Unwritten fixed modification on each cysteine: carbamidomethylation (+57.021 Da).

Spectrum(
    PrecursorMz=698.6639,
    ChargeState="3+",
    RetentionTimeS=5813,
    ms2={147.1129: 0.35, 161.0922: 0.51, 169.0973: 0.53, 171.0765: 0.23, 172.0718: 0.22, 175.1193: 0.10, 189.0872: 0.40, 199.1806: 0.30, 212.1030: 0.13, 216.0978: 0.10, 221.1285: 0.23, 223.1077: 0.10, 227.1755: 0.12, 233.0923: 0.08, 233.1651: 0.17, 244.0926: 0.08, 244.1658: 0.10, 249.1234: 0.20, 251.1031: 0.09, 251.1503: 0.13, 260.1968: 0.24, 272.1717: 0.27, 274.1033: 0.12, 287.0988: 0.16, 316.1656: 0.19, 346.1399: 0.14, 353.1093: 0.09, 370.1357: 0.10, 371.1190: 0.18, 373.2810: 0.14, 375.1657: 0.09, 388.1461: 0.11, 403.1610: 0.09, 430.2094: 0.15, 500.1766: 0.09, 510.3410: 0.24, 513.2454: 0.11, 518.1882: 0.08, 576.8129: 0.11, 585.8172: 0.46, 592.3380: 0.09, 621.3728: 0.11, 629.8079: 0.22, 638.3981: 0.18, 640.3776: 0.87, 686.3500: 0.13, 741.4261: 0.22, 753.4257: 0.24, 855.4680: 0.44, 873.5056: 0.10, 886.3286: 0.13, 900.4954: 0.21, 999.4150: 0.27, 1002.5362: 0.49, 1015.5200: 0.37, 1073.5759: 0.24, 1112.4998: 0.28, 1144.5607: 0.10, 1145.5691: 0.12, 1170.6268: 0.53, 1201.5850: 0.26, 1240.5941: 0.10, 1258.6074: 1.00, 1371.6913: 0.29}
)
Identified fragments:
147.1129	y1 +K
260.1968	y2 +L
373.2810	y3 +L
510.3410	y4 +H
638.3981	y5 +Q
753.4257	y6 +D
900.4954	y7 +F
1015.5200	y8 +D
1144.5607	y9 +E
1201.5850	y10 +G
1258.6074	y11 +G
629.8079	y11²⁺
1371.6913	y12 +L
686.3500	y12²⁺
189.0872	b2 +ST
621.3728	y5-NH3
1240.5941	y11-H2O
171.0765	b2-H2O
161.0922	a2
244.0926	GGE internal
274.1033	GDT internal
287.0988	NGD internal
388.1461	TNGD internal
1145.5691	y9+i
Top hit: STNGDTFLGGEDFDQHLLK
How sure: high
Alternatives: none in contention
Modifications: none | Chemical formula: C91H136N24O33 | Calculated mass: 2092.9702 Da | Mass error: -0.1 ppm | Stretches of unproven order: S1-T2, N3-F7

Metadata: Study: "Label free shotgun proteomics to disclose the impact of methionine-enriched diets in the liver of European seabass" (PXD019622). The sample under study is from Dicentrarchus labrax. Recorded for this sample: material: liver; time: 85 days of feeding. Digestion of the proteins employed trypsin. Acquired on Q Exactive.